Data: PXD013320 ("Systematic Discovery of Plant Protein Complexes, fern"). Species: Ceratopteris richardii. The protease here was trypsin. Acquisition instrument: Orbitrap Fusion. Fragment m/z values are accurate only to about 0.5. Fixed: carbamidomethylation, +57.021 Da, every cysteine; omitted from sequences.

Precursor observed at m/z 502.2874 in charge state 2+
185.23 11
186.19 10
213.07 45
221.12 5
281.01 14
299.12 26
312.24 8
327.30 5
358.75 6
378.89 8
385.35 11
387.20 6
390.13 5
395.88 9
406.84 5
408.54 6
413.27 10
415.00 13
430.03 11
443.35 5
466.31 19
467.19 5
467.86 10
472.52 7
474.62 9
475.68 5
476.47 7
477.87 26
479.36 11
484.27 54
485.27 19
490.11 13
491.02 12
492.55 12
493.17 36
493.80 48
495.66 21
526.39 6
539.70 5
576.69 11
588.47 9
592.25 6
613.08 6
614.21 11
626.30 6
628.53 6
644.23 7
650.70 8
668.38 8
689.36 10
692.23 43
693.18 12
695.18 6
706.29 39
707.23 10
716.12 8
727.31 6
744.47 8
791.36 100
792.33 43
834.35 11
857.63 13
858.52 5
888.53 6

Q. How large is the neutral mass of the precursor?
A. In daltons, 1002.560, from (m/z − 1.00728) × 2.

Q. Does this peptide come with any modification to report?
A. No, none to report.

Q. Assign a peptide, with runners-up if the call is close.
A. VLVTISDEK
Confidence: fairly high

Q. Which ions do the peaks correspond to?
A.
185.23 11 a2
186.19 10 n/a
213.07 45 b2
221.12 5 n/a
281.01 14 n/a
299.12 26 n/a
312.24 8 b3
327.30 5 n/a
358.75 6 n/a
378.89 8 n/a
385.35 11 n/a
387.20 6 n/a
390.13 5 n/a
395.88 9 n/a
406.84 5 n/a
408.54 6 n/a
413.27 10 b4
415.00 13 n/a
430.03 11 n/a
443.35 5 n/a
466.31 19 n/a
467.19 5 n/a
467.86 10 n/a
472.52 7 n/a
474.62 9 n/a
475.68 5 n/a
476.47 7 n/a
477.87 26 n/a
479.36 11 n/a
484.27 54 n/a
485.27 19 n/a
490.11 13 n/a
491.02 12 n/a
492.55 12 n/a
493.17 36 p-H2O++
493.80 48 n/a
495.66 21 n/a
526.39 6 b5
539.70 5 n/a
576.69 11 n/a
588.47 9 n/a
592.25 6 n/a
613.08 6 n/a
614.21 11 n/a
626.30 6 n/a
628.53 6 n/a
644.23 7 n/a
650.70 8 n/a
668.38 8 n/a
689.36 10 n/a
692.23 43 y6
693.18 12 y6 M+1
695.18 6 n/a
706.29 39 n/a
707.23 10 n/a
716.12 8 n/a
727.31 6 n/a
744.47 8 n/a
791.36 100 y7
792.33 43 y7 M+1
834.35 11 n/a
857.63 13 n/a
858.52 5 n/a
888.53 6 n/a